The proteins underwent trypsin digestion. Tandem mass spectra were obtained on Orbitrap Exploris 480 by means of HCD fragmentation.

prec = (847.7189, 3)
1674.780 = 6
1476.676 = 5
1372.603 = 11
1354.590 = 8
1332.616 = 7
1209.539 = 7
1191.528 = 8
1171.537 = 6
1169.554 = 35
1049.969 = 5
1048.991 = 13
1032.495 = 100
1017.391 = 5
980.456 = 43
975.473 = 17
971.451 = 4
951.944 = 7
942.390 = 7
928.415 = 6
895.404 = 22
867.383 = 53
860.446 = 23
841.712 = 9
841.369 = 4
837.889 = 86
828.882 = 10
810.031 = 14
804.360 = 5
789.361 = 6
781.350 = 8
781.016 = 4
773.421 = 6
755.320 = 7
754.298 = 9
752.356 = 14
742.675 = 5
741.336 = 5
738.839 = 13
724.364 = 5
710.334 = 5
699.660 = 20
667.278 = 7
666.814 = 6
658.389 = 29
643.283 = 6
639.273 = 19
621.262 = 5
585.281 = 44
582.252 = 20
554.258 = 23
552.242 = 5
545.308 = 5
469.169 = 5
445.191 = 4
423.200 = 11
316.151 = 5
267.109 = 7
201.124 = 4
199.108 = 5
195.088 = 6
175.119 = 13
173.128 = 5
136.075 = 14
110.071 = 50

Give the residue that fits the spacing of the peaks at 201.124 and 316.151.
Subtraction gives 115.027, which matches the residue mass of aspartate (D) (115.027).

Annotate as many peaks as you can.
175.119 y1, 545.308 y4, 658.389 y5, 773.421 y6, 860.446 y7, 975.473 y8, 1032.495 y9, 1169.554 y10, 585.281 y10²⁺, 1332.616 y11, 666.814 y11²⁺, 710.334 y12²⁺, 1476.676 y13, 738.839 y13²⁺, 789.361 y14²⁺, 1674.780 y15, 837.889 y15²⁺, 895.404 y16²⁺, 951.944 y17²⁺, 980.456 y18²⁺, 1048.991 y19²⁺, 742.675 y20³⁺, 781.016 y21³⁺, 810.031 y22³⁺, 201.124 b2, 316.151 b3, 445.191 b4, 582.252 b5, 639.273 b6, 752.356 b7, 867.383 b8, 1209.539 b12, 1372.603 b13, 942.390 b18²⁺, 828.882 y15-H2O²⁺, 971.451 y18-H2O²⁺, 621.262 b6-H2O, 1191.528 b12-H2O, 1354.590 b13-H2O, 173.128 a2, 554.258 a5, 724.364 a7, 841.712 precursor-H2O³⁺, 195.088 int. HG, 199.108 int. PT, 267.109 int. EH, 423.200 int. HGID, 469.169 int. SDEH, 643.283 int. PTGSYH, 110.071 H immonium, 136.075 Y immonium, 781.350 y21³⁺ M+1

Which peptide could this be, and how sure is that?
1. ISDEHGIDPTGSYHGDSDLQLER (secure)